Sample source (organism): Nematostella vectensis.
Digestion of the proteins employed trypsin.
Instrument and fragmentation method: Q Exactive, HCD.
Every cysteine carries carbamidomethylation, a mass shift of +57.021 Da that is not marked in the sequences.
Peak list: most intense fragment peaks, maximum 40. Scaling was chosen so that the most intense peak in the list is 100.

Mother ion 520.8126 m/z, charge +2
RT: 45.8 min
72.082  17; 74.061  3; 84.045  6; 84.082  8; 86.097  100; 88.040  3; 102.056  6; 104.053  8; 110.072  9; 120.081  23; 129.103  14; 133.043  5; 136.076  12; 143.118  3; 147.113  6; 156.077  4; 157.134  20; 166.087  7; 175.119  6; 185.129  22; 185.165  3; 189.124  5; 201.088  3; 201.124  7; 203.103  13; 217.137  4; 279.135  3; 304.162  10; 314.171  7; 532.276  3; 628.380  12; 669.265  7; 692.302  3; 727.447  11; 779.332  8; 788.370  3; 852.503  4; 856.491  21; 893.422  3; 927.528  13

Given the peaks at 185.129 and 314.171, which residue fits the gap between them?
For a gap of 129.042, the match is glutamate (E), with residue mass 129.043.

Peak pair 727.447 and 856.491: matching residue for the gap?
Difference 129.044, in line with glutamate (E) (residue mass 129.043).

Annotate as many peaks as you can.
189.124: y2
628.380: y6
727.447: y7
856.491: y8
927.528: y9
185.129: b2
314.171: b3
852.503: b8
157.134: a2
201.088: AE internal
72.082: V immonium
84.045: E-H2O immonium
86.097: L/I immonium
102.056: E immonium

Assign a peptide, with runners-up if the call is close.
IAEVSRPVVA
Confidence: near certain

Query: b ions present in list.
b2, b3 and b8.

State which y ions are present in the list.
y2, y6, y7, y8 and y9.

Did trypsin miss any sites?
None present.